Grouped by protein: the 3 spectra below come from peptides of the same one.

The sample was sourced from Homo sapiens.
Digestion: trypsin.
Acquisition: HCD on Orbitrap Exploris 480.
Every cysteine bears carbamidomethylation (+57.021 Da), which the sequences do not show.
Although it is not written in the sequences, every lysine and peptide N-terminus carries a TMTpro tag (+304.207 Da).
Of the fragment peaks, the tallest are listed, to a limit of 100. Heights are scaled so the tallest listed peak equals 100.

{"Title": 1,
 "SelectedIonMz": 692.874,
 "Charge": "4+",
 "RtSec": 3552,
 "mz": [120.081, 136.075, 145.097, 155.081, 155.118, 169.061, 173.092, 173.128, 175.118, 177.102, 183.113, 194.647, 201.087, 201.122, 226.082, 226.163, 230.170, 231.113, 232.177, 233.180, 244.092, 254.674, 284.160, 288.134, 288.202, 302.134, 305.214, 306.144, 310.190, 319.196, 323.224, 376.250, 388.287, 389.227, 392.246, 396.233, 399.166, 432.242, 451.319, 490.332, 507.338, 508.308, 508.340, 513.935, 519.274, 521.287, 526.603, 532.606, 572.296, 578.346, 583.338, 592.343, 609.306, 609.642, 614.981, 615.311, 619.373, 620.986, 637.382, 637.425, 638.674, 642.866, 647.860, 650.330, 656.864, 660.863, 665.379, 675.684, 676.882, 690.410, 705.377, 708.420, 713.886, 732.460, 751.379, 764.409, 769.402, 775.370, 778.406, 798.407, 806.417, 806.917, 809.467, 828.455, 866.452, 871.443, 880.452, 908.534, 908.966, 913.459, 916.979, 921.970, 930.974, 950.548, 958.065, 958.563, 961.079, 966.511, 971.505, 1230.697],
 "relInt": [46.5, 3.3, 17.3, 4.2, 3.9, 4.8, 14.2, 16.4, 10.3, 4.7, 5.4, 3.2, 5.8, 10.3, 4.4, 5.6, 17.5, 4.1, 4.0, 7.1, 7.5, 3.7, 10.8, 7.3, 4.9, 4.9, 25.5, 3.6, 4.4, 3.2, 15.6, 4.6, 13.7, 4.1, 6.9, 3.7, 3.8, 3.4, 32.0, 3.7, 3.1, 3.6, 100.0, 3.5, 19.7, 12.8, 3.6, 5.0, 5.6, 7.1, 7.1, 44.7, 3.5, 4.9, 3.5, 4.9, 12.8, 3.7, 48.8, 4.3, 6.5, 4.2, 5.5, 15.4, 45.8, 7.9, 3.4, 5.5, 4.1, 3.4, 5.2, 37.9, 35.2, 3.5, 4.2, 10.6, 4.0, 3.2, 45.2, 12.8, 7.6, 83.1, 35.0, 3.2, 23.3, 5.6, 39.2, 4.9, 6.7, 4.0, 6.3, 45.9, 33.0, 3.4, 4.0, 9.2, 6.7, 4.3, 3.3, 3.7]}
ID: SEETKENEGFTVTAEGK - high
Interpreted peaks: y2+ = 508.340 | b9++ = 806.917 | y3+ = 637.382 | immonium F = 120.081 | b11-H2O++ = 921.970 | b6++ = 656.864 | b8++ = 778.406 | b5++ = 592.343 | b10++ = 880.452 | y4+ = 708.420 | b7++ = 713.886 | y5+ = 809.467 | b11++ = 930.974 | y1+ = 451.319 | whole tag = 305.214 | internal TA-CO = 145.097 | internal TV-CO = 173.128 | b3+ = 650.330 | internal TA = 173.092 | y3-H2O+ = 619.373 | b2+ = 521.287 | b9-NH3++ = 798.407 | internal TV = 201.122 | internal EN = 244.092 | internal GFT-H2O = 288.134 | b5-H2O++ = 583.338 | b1+ = 392.246 | internal AE = 201.087 | b10-H2O++ = 871.443 | y1++ = 226.163 | b6-H2O++ = 647.860 | internal TV-H2O = 183.113 | b7-NH3++ = 705.377 | internal TAE = 302.134 | y6+ = 908.534 | internal EN-H2O = 226.082 | y3-H2O++ = 310.190 | b4+ = 751.379 | internal TA-H2O = 155.081 | b8-H2O++ = 769.402 | y2-H2O+ = 490.332 | y5-H2O++ = 396.233 | y2++ = 254.674 | internal GFT = 306.144 | y4-H2O+ = 690.410 | b12-H2O++ = 971.505 | y3++ = 319.196

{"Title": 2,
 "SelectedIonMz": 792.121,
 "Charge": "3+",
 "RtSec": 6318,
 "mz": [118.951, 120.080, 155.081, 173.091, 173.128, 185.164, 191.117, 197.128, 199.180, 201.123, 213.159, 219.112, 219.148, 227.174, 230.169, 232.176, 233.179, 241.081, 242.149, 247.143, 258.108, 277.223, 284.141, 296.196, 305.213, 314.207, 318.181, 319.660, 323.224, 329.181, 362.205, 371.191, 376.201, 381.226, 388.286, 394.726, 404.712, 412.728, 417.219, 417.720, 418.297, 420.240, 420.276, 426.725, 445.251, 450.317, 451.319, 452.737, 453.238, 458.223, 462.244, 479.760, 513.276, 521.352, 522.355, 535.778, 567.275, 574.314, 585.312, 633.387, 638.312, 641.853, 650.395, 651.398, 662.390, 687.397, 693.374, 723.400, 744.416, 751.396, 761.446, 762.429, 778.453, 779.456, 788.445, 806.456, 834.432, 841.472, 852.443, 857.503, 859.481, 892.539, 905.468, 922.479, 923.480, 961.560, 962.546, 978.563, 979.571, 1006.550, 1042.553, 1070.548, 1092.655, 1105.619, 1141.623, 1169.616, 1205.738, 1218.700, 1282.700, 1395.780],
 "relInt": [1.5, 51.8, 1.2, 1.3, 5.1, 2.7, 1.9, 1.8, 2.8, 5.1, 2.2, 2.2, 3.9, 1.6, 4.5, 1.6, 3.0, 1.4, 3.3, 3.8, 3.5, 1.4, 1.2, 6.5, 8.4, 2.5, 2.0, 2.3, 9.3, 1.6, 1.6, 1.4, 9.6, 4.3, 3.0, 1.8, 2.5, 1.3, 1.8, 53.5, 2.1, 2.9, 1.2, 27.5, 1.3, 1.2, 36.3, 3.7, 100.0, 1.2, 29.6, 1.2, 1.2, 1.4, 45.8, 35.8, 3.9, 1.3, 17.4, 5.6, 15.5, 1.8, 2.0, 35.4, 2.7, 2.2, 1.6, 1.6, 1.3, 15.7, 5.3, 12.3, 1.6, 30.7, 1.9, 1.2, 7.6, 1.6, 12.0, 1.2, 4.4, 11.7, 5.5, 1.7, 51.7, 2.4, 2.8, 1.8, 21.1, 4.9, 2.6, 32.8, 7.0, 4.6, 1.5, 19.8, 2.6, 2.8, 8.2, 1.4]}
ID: DM[Oxidation]ALTAFVLISLQEAK - high
Interpreted peaks: immonium F = 120.080 | b6+ = 923.480 | y2+ = 522.355 | y1+ = 451.319 | y3+ = 651.398 | b7+ = 1070.548 | y4+ = 779.456 | y6+ = 979.571 | b8+ = 1169.616 | b4+ = 751.396 | b3+ = 638.312 | y4-NH3+ = 762.429 | b5+ = 852.443 | y5+ = 892.539 | whole tag = 305.213 | b9+ = 1282.700 | b5-H2O+ = 834.432 | y7+ = 1092.655 | internal LIS-H2O = 296.196 | y3-H2O+ = 633.387 | b6-H2O+ = 905.468 | y4-H2O+ = 761.446 | internal IS-CO = 173.128 | internal IS = 201.123 | b7-CH4SO+ = 1006.550 | b8-CH4SO+ = 1105.619 | b6-CH4SO+ = 859.481 | y4-H2O++ = 381.226 | internal FV-CO = 219.148 | b2+ = 567.275 | internal FV = 247.143 | internal QE = 258.108 | internal LQ = 242.149 | b1+ = 420.240 | y6-NH3+ = 962.546 | internal LI-CO = 199.180 | b9-CH4SO+ = 1218.700 | internal VL-CO = 185.164 | y8+ = 1205.738 | a7+ = 1042.553 | internal LIS = 314.207 | y6-H2O+ = 961.560 | internal VL = 213.159 | b4-CH4SO+ = 687.397 | internal AF = 219.112 | internal AFV = 318.181 | b5-CH4SO+ = 788.445 | internal AF-CO = 191.117 | a4+ = 723.400 | internal SLQ = 329.181 | internal LI = 227.174 | a8+ = 1141.623 | b10+ = 1395.780 | internal LQE = 371.191 | internal TA = 173.091 | b3-CH4SO+ = 574.314 | internal TA-H2O = 155.081 | internal SLQE = 458.223

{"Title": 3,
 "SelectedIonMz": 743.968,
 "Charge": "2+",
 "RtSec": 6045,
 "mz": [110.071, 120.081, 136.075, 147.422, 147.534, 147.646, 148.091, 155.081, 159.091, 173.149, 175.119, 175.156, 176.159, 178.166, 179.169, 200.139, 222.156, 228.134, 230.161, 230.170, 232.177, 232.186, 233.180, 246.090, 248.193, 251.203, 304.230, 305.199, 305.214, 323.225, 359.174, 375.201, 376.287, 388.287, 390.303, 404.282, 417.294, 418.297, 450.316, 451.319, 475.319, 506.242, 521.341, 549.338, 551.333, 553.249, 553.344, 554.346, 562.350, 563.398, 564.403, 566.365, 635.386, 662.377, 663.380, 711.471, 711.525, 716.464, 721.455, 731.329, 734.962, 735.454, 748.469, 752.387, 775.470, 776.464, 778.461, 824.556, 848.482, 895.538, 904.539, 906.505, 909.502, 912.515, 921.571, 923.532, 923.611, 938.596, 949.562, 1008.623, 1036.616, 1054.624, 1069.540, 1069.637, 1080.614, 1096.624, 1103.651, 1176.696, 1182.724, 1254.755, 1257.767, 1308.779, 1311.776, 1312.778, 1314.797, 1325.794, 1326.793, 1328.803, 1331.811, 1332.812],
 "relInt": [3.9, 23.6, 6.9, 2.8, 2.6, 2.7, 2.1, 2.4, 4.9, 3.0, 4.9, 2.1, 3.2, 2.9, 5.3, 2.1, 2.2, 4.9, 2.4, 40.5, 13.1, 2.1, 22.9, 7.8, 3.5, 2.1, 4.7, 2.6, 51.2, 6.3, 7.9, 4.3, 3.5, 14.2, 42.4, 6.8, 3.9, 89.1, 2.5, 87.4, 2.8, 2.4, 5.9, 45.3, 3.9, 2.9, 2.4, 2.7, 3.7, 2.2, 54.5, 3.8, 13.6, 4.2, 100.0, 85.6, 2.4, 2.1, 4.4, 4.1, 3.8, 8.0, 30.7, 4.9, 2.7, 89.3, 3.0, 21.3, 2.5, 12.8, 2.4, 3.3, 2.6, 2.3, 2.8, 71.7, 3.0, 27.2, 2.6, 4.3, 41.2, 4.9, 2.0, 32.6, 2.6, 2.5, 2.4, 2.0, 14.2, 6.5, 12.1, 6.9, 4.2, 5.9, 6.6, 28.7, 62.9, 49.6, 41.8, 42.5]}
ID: LMNIFLK - high
Interpreted peaks: b3+ = 663.380 | b4+ = 776.464 | b1+ = 418.297 | y1+ = 451.319 | y3+ = 711.471 | b5+ = 923.532 | y2+ = 564.403 | whole tag = 305.214 | b2+ = 549.338 | a1+ = 390.303 | b6+ = 1036.616 | y6+ = 1069.637 | a4+ = 748.469 | y5+ = 938.596 | immonium F = 120.081 | y4+ = 824.556 | a3+ = 635.386 | a5+ = 895.538 | precursor-NH3++ = 735.454 | internal MNI = 359.174 | internal MN = 246.090 | a2+ = 521.341 | internal NI = 228.134 | a6+ = 1008.623 | internal NIF = 375.201 | precursor-H2O++ = 734.962 | b5-NH3+ = 906.505 | y5-NH3+ = 921.571 | internal MNIF = 506.242 | internal NI-CO = 200.139

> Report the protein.
Complement C3 (C3, P01024).